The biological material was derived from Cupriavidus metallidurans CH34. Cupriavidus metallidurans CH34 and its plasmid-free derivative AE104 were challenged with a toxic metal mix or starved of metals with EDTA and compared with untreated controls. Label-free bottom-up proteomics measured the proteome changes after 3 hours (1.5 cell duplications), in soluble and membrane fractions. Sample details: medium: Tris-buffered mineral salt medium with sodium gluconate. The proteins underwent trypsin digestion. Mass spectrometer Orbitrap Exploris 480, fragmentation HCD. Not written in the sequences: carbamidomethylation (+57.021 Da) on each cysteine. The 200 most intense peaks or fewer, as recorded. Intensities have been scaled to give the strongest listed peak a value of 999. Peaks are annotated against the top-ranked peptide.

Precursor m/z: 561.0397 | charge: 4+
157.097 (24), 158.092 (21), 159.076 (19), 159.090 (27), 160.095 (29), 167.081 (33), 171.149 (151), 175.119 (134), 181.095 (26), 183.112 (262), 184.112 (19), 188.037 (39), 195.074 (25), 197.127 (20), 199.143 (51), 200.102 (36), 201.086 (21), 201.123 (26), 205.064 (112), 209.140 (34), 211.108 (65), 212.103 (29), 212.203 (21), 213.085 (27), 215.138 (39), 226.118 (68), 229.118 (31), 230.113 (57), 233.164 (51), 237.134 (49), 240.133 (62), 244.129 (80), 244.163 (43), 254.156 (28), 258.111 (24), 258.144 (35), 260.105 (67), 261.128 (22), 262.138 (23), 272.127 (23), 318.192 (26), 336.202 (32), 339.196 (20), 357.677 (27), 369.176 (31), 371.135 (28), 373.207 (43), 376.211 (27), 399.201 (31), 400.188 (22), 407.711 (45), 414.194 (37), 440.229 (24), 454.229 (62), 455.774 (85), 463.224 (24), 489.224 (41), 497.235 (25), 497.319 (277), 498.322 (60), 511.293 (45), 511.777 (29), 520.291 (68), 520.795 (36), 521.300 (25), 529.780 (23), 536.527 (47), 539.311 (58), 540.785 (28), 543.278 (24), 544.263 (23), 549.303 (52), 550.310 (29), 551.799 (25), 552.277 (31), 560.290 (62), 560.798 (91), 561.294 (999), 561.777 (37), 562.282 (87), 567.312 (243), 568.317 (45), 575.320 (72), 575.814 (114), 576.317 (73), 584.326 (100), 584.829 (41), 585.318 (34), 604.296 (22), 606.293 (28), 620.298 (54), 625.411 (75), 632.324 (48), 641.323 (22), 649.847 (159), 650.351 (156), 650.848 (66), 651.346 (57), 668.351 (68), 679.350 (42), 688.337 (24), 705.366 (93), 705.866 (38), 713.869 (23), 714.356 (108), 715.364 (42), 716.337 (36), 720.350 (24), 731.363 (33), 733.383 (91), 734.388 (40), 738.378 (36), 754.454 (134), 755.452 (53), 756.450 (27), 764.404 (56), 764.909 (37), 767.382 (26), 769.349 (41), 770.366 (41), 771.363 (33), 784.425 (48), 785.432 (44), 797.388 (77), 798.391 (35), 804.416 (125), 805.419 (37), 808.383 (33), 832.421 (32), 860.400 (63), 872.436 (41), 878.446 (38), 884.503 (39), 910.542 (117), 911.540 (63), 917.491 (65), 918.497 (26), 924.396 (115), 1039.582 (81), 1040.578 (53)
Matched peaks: y2 at 244.163, y4 at 497.319, y5 at 625.411, y5(3+) at 209.140, y6 at 754.454, y8 at 910.542, y8(2+) at 455.774, y9 at 1039.582, y9(2+) at 520.291, y10(2+) at 584.326, y11(2+) at 649.847, y12(2+) at 713.869, y13(2+) at 764.404, b2 at 211.108, b4 at 454.229, b5 at 567.312, b6 at 714.356, b6(2+) at 357.677, y9-H2O(2+) at 511.293, y9-NH3(2+) at 511.777, y10-H2O(2+) at 575.320, y10-NH3(2+) at 575.814, y11-NH3(2+) at 641.323, y12-NH3(2+) at 705.366, b5-H2O at 549.303, b6-CH4SO at 650.351, b7-H2O at 797.388, b7-H2O(2+) at 399.201, b8-H2O(2+) at 463.224, a2 at 183.112, int. GV at 157.097, int. VE-CO at 201.123, int. TQ-H2O at 212.103, int. VE at 229.118, int. TQ at 230.113, int. EK-H2O at 240.133, int. DK at 244.129, int. EK at 258.144, int. QM at 260.105, int. IM[Oxidation] at 261.128, int. QEGV at 414.194, y4+i at 498.322, y9(2+)+i at 520.795, y9(2+)+2i at 521.300, b5-H2O+i at 550.310, b5+i at 568.317, y10-NH3(2+)+i at 576.317, y10(2+)+i at 584.829, y12-NH3(2+)+i at 705.866, b6+i at 715.364, y6+i at 755.452, y6+2i at 756.450, y13(2+)+i at 764.909, b7-H2O+i at 798.391, y8+i at 911.540, y9+i at 1040.578
Candidate peptides: {"[Glu->pyro-Glu]-EVDKIM[Oxidation]TQMQEGVEKPRPK": "weak"}
Neutral mass: 2240.130 Da